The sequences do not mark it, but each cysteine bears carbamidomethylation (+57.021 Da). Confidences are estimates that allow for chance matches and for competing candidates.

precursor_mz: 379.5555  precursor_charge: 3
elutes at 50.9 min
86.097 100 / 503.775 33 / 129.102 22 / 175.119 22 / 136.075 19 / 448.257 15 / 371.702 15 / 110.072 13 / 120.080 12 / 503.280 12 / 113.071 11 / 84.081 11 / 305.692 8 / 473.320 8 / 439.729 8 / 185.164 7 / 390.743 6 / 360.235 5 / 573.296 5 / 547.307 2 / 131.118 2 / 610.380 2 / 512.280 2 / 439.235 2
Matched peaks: 360.235 (y3), 473.320 (y4), 610.380 (y5), 305.692 (y5^2), 390.743 (y7^2), 448.257 (y8^2), 512.280 (y9^2), 129.102 (y1-H2O), 503.280 (y9-H2O^2), 503.775 (y9-NH3^2), 84.081 (Imm-K-NH3), 86.097 (Imm-L/I), 110.072 (Imm-H)
Proposed peptide: IQDGLHIGRK (high)
Modified residues: none; Molecular formula: C49H85N17O14; Error: -1.3 ppm; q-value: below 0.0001; Protein match: Phospho-2-dehydro-3-deoxyheptonate aldolase (aroF-I, Q88KG6); Taxon: Pseudomonas putida

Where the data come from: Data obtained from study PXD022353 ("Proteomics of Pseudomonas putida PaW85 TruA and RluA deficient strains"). The sample comes from Pseudomonas putida KT2440. Experimental condition: strain: PaW85 (KT2440 isogenic); material: whole cells; genotype: rluA deletion; medium: M9 glucose + casamino acids; time: mid-log phase. Protein digestion was performed with trypsin. The mass spectrometer used for acquisition was LTQ Orbitrap XL.